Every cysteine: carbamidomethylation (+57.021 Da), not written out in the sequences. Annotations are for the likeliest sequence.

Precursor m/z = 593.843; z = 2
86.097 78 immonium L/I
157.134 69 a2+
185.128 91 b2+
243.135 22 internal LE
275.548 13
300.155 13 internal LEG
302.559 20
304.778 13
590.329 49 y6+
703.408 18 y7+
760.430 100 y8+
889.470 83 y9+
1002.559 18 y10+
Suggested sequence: ALLEGLSALSGR
Confidence: 90%
Other contenders: none
Mods: none; Calculated mass: 1185.6717 Da; Cleavages seen: 5 of 11; Neutral mass: 1185.671 Da; Residues whose order the peaks leave open: A1-L2, S7-R12

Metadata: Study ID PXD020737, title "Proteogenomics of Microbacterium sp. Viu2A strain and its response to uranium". This one is from Microbacterium sp. The sample: strain: Viu2A. Proteins were digested with trypsin. Note that the instrument was Q Exactive HF.